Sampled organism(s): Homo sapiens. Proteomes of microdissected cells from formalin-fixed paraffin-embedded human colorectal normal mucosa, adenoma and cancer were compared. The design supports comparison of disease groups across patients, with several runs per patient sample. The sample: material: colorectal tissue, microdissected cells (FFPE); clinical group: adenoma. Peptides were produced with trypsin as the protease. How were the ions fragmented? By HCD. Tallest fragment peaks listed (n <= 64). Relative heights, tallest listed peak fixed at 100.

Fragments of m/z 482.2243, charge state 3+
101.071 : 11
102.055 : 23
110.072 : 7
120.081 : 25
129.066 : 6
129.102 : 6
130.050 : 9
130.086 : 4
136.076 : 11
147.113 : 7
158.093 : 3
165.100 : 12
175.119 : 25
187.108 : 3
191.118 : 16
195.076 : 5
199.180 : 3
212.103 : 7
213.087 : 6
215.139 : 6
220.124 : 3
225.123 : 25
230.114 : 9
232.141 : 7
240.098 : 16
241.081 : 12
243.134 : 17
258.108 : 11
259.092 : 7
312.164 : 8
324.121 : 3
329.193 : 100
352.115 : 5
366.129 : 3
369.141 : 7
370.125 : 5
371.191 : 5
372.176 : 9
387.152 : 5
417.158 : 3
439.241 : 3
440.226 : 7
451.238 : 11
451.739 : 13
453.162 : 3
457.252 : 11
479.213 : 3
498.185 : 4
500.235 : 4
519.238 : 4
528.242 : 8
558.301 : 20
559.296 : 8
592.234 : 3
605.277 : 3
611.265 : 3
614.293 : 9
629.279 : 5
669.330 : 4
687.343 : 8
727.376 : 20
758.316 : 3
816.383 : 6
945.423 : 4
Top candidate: (+42.01)-SLEQEEETQPGR
Match confidence: 99%
Mods: acetylation on the N-terminus
Calculated monoisotopic mass: 1443.6478 Da
Intensity explained: 67%
Bond coverage: 11 of 11
Source protein: Sideroflexin-4 (SFXN4, Q6P4A7)
Protein's organism: Homo sapiens
Neutral mass: 1443.651 Da
Stretches of unproven order: none
Fragment annotation: 101.071 (imm Q); 102.055 (a1); 130.050 (b1); 158.093 (y1-NH3); 165.100 (y3++); 175.119 (y1); 212.103 (TQ-H2O internal); 215.139 (a2); 225.123 (b2-H2O); 230.114 (TQ internal); 232.141 (y2); 240.098 (EQ-H2O internal); 241.081 (EE-H2O internal); 243.134 (b2); 258.108 (EQ internal); 259.092 (EE internal); 312.164 (y3-NH3); 329.193 (y3); 369.141 (EQE-H2O internal); 371.191 (LEQ internal); 372.176 (b3); 387.152 (EQE internal); 439.241 (y4-H2O); 440.226 (y4-NH3); 457.252 (y4); 500.235 (b4); 528.242 (y9-H2O++); 558.301 (y5); 611.265 (b5-H2O); 629.279 (b5); 669.330 (y6-H2O); 687.343 (y6); 758.316 (b6); 816.383 (y7); 945.423 (y8)